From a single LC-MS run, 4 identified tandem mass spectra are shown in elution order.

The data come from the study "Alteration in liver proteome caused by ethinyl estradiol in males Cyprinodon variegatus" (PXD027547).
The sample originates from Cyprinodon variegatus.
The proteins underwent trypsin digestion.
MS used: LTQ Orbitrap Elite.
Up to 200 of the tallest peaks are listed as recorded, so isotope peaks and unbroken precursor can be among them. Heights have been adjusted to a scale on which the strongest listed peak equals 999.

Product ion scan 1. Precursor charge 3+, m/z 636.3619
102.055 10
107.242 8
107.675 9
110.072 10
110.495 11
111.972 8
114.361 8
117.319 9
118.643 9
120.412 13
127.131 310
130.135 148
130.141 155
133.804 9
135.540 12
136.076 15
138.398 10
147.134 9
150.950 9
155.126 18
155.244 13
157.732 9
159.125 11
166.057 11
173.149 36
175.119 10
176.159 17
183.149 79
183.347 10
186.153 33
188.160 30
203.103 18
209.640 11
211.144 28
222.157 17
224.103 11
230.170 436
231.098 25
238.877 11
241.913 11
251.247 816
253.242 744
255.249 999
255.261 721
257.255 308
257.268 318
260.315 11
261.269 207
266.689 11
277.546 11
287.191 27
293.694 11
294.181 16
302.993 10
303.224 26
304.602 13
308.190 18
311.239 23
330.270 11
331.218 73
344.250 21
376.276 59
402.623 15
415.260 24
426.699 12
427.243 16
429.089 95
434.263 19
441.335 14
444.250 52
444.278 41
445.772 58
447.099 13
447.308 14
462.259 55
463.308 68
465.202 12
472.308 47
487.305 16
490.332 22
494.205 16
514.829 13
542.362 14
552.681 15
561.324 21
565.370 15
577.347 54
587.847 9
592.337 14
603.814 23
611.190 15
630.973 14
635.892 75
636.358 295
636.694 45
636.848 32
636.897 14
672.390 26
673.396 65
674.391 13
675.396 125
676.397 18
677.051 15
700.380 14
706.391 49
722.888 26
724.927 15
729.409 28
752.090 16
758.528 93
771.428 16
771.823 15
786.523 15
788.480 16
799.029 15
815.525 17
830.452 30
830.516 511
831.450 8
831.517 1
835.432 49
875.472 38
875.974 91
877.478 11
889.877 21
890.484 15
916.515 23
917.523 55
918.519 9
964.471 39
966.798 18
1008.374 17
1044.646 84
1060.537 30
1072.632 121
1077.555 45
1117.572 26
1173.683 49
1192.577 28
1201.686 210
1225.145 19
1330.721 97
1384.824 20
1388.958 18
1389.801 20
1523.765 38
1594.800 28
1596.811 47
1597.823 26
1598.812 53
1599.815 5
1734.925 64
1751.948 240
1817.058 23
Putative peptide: [+229.1629]-GK[+229.1629]ADLEEENSK[+229.1629]
Posterior probability: 99%
Interpreted peaks:
- Imm-E, 102.06
- tag reporter, 127.13
- tag reporter, 130.14
- tag reporter, 130.14
- intact tag, 230.17
- b1, 287.19
- y1, 376.28
- y2, 463.31
- b5 2+, 472.31
- y3, 577.35
- b7-H2O 2+, 592.34
- prec 3+, 636.36
- prec 3+ 13C, 636.69
- y4, 706.39
- b9 2+, 722.89
- b4, 830.52
- b4 13C, 831.52
- y5, 835.43
- y6, 964.47
- a6, 1044.65
- y7-NH3, 1060.54
- b6, 1072.63
- y7, 1077.56
- a7, 1173.68
- y8, 1192.58
- b7, 1201.69
- b8, 1330.72

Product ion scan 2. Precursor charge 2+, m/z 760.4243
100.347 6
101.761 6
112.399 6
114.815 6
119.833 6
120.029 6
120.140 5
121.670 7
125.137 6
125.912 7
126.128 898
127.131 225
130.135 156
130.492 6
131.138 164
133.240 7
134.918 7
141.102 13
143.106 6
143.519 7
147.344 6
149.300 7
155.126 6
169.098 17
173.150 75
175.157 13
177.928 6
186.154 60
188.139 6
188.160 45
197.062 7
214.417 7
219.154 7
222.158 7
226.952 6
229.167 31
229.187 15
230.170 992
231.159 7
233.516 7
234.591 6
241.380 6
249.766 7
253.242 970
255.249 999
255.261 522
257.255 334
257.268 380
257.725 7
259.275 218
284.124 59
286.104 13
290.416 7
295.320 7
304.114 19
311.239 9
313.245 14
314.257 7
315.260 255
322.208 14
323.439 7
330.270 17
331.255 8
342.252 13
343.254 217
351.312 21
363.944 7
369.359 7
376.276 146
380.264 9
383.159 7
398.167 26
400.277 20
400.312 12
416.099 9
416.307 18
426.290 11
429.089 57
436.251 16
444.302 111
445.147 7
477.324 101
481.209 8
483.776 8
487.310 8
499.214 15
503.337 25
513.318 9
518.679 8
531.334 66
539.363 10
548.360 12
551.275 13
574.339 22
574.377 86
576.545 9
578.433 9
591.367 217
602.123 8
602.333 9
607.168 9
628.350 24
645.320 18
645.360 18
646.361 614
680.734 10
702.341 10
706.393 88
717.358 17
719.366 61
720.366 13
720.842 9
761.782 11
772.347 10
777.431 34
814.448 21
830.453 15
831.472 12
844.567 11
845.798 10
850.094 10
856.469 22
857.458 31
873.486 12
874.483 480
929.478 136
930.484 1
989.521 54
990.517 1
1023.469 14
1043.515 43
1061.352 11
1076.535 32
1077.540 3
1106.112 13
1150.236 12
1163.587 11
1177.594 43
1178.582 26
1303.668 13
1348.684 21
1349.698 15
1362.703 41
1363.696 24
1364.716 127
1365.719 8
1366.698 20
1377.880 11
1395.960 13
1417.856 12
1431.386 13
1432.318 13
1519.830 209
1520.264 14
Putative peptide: [+229.1629]-ITSDPADNTK[+229.1629]
Posterior probability: 99%
Interpreted peaks:
- tag reporter, 126.13
- tag reporter, 127.13
- tag reporter, 130.14
- tag reporter, 131.14
- intact tag, 230.17
- int(DPA), 284.12
- int(TSD-H2O), 286.10
- int(TSD), 304.11
- a1, 315.26
- b1, 343.25
- y1, 376.28
- int(PADN), 398.17
- a2, 416.31
- b2-H2O, 426.29
- b2, 444.30
- y2, 477.32
- int(PADNT), 499.21
- a3, 503.34
- b3-H2O, 513.32
- b3, 531.33
- y3-NH3, 574.34
- y3, 591.37
- b4-H2O, 628.35
- b4, 646.36
- y4, 706.39
- y5, 777.43
- b6, 814.45
- y6-H2O, 856.47
- y6-NH3, 857.46
- y6, 874.48
- b7, 929.48
- b7 13C, 930.48
- b8, 1043.52
- y8, 1076.54
- y8 13C, 1077.54
- y9, 1177.59
- prec, 1519.83

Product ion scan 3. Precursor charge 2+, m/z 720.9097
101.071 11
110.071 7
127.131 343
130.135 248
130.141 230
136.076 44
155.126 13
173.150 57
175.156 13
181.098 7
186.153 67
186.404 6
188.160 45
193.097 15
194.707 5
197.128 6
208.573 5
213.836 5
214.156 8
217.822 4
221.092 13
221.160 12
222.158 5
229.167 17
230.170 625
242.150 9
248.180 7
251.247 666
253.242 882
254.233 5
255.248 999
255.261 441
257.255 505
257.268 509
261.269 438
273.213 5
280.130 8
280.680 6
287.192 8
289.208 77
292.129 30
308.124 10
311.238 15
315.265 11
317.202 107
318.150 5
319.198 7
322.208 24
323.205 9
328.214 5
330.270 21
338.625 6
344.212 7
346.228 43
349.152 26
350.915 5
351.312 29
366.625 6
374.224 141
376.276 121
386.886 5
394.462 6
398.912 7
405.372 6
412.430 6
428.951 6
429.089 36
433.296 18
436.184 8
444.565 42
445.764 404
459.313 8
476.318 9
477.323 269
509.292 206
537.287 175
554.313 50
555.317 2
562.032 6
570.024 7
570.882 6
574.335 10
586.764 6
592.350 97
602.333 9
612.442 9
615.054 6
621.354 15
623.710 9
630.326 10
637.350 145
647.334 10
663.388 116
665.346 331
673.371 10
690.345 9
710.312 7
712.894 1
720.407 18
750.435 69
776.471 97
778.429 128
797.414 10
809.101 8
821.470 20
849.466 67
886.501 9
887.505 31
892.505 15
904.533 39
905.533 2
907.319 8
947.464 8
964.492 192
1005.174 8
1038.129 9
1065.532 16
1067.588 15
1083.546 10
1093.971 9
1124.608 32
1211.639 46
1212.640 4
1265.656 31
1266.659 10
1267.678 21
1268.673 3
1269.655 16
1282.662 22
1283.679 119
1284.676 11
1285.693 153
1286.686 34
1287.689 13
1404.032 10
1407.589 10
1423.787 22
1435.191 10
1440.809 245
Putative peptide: [+229.1629]-SGYQLADTK[+229.1629]
Posterior probability: 99%
Interpreted peaks:
- Imm-Q, 101.07
- tag reporter, 127.13
- tag reporter, 130.14
- tag reporter, 130.14
- Imm-Y, 136.08
- intact tag, 230.17
- a1, 289.21
- b1, 317.20
- a2, 346.23
- int(GYQ), 349.15
- b2, 374.22
- y1, 376.28
- y2-H2O, 459.31
- y2, 477.32
- a3, 509.29
- b3, 537.29
- y3-H2O, 574.34
- y3, 592.35
- a4, 637.35
- b4-H2O, 647.33
- y4, 663.39
- b4, 665.35
- a5, 750.44
- y5, 776.47
- b5, 778.43
- a6, 821.47
- b6, 849.47
- y6-NH3, 887.51
- y6, 904.53
- y6 13C, 905.53
- b7-NH3, 947.46
- b7, 964.49
- b8, 1065.53
- y7, 1067.59
- y8, 1124.61
- prec, 1440.81

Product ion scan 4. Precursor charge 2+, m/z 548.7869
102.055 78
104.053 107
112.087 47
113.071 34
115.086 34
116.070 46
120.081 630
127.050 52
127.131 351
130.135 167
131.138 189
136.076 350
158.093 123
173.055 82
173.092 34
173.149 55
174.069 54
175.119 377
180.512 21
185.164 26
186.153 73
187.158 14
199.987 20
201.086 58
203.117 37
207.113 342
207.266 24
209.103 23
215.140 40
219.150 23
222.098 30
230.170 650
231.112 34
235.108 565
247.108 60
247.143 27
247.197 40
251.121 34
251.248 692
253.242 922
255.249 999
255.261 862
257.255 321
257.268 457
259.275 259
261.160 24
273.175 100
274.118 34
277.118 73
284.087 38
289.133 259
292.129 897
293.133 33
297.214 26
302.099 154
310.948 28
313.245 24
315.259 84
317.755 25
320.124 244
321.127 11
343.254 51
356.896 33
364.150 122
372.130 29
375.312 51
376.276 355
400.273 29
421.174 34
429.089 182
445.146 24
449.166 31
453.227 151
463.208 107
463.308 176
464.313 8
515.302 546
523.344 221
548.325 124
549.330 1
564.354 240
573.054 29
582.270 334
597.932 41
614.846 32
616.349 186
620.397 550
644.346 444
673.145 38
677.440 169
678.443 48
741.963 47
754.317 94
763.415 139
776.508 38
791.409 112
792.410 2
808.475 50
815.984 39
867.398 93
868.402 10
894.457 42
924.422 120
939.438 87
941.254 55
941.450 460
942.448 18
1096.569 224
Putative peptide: [+229.1629]-IGDEFMR
Posterior probability: 99%
Interpreted peaks:
- Imm-E, 102.06
- Imm-M, 104.05
- Imm-R-NH3, 112.09
- Imm-F, 120.08
- tag reporter, 127.13
- tag reporter, 130.14
- tag reporter, 131.14
- y1-NH3, 158.09
- y1, 175.12
- intact tag, 230.17
- int(GDE-H2O), 284.09
- y2-NH3, 289.13
- int(GDE), 302.10
- a1, 315.26
- b1, 343.25
- b2, 400.27
- int(GDEF), 449.17
- y3, 453.23
- b3, 515.30
- y4, 582.27
- a4, 616.35
- b4, 644.35
- y6, 754.32
- a5, 763.42
- b5, 791.41
- b5 13C, 792.41
- prec, 1096.57